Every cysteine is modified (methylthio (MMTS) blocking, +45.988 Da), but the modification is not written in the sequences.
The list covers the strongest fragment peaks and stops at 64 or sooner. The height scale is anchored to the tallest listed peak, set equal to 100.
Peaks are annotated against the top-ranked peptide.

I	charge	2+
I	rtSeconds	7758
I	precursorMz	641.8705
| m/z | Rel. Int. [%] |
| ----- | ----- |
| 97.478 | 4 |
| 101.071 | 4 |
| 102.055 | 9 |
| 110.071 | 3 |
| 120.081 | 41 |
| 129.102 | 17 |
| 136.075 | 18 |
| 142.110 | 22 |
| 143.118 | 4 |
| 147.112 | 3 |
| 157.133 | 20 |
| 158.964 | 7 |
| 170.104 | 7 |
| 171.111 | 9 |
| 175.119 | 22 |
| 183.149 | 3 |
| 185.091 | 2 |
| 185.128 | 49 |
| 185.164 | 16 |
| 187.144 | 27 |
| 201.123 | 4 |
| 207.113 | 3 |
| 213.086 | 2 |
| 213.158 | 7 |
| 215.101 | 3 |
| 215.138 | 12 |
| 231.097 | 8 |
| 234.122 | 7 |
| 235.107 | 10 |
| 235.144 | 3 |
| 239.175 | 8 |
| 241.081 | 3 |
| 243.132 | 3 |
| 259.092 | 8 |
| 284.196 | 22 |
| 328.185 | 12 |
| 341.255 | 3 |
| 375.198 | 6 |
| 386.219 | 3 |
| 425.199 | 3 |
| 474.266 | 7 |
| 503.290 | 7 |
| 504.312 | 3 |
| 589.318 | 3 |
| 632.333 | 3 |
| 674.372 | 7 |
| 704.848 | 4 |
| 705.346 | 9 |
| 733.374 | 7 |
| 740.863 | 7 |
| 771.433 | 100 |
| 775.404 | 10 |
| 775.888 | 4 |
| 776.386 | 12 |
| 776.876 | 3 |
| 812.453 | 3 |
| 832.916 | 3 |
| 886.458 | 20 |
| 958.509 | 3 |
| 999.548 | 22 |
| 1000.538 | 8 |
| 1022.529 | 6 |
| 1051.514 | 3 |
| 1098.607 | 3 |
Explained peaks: 102.055 -> imm. E | 143.118 -> internal AV-CO | 157.133 -> a2 | 171.111 -> internal AV | 175.119 -> y1 | 185.091 -> internal PS | 185.128 -> b2 | 185.164 -> internal VL-CO | 201.123 -> internal SI | 213.086 -> internal DP | 213.158 -> internal VL | 284.196 -> b3 | 328.185 -> internal VLD | 386.219 -> y7²⁺ | 474.266 -> y4 | 771.433 -> y7 | 886.458 -> y8 | 999.548 -> y9 | 1098.607 -> y10
Interpretation: LAVLDPSILGER
Posterior probability: 0.99
Modifications: none
Molecular formula: C57H99N15O18
Error: -2.2 ppm
Backbone bonds with an ion: 6 of 11
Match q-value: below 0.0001
Protein match: Intermembrane lipid transfer protein VPS13 (VPS13, Q07878)
Taxon: Saccharomyces cerevisiae
Measured neutral mass: 1281.726 Da
Order taken from the database: L1-A2, P6-I8, L9-E11

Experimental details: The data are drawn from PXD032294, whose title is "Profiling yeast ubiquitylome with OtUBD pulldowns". The sample material stems from Saccharomyces cerevisiae. Cleavage enzyme: trypsin. Mass spectrometer: Q Exactive.